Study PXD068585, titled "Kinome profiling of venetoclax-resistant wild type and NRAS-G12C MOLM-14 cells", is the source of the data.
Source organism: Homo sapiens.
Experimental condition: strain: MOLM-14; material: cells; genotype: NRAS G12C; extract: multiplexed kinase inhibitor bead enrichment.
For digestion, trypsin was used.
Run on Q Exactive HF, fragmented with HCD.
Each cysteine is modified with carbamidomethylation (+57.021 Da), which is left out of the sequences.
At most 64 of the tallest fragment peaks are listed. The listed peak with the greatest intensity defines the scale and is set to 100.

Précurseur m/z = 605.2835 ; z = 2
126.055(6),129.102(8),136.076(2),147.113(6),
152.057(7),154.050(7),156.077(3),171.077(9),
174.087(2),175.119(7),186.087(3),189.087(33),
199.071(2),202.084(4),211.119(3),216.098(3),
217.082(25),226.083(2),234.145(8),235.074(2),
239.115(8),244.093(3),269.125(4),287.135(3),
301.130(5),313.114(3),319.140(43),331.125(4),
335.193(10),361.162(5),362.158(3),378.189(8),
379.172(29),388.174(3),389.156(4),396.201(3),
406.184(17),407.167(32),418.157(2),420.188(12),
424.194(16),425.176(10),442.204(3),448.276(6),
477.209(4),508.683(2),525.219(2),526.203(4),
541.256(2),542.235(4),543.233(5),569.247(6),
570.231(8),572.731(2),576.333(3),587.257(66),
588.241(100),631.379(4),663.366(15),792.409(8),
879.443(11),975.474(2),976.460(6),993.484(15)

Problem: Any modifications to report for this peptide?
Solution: No, there is none to report.

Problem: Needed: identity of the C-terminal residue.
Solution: Lysine, i.e. K.

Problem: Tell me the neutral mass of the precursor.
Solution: The m/z less the proton mass (1.00728), all multiplied by 2, is 1208.552 Da.

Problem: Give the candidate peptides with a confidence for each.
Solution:
- SENSESQLTSK, confident

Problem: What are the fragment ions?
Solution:
* 129.10 = y1-H2O
* 147.11 = y1
* 189.09 = a2
* 199.07 = b2-H2O
* 217.08 = b2
* 234.15 = y2
* 313.11 = b3-H2O
* 331.13 = b3
* 335.19 = y3
* 418.16 = b4
* 448.28 = y4
* 576.33 = y5
* 663.37 = y6
* 792.41 = y7
* 879.44 = y8
* 975.47 = y9-H2O
* 976.46 = y9-NH3
* 993.48 = y9